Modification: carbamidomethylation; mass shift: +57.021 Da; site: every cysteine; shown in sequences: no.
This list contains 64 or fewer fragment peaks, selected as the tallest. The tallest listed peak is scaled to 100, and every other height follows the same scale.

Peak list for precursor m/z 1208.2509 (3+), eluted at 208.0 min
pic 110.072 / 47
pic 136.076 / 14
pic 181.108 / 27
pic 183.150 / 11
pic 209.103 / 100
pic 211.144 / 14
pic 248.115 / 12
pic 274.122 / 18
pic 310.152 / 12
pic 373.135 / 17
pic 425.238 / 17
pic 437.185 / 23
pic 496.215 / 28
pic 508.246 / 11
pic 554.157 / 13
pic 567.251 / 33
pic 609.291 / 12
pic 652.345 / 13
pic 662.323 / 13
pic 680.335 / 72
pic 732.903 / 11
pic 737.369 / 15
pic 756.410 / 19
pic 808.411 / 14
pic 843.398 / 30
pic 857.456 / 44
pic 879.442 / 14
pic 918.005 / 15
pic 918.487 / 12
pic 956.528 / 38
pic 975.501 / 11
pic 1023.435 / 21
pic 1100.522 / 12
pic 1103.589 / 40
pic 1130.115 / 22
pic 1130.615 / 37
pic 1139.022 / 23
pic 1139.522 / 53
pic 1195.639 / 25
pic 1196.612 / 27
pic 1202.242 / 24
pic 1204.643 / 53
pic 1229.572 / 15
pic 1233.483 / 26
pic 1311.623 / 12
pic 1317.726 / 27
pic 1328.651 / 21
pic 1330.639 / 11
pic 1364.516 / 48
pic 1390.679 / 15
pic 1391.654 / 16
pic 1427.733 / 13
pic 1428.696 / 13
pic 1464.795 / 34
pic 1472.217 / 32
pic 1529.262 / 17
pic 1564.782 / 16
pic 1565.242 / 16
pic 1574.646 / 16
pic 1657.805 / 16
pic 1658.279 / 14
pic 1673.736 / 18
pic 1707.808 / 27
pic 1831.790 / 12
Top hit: HATGEAIYCDDMPLVDQELFLTFVTSSRAHAK
Assignment confidence: 99%
PTMs: only the fixed ones; Elemental formula: C159H244N42O51S2; Calculated mass: 3621.7232 Da; Precursor error: +2.1 ppm; Intensity explained: 72%; Protein: Aldehyde oxidase (AOX1, Q06278); Position in protein: 592-623; Neutral mass: 3621.731 Da; Order not shown by the fragments: H1-A2, G4-E5, C9-D11, P13-L14, Q17-E18, S26-K32
Matched peaks:
110.072 → immonium H
136.076 → immonium Y
181.108 → a2
183.150 → int(PL-CO)
209.103 → b2
211.144 → int(PL)
310.152 → b3
373.135 → int(DQE)
425.238 → int(PLVD)
437.185 → int(IYC)
496.215 → b5
554.157 → int(YCDD)
567.251 → b6
652.345 → y6-NH3
662.323 → b7-H2O
680.335 → b7
732.903 → y13++
756.410 → y7
843.398 → b8
857.456 → y8
918.005 → y16++
956.528 → y9
975.501 → y17++
1023.435 → b18++
1103.589 → y10
1130.115 → y20++
1130.615 → y20++ isotope
1195.639 → y21++
1202.242 → precursor-H2O+++
1204.643 → y11
1233.483 → b11
1317.726 → y12
1364.516 → b12
1390.679 → y24++
1464.795 → y13
1472.217 → y25++
1574.646 → b14
1673.736 → b15
1707.808 → y30++

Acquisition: The sample was obtained from Homo sapiens. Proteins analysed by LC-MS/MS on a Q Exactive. The protein sample was treated with trypsin for digestion. Fragmentation mode: HCD.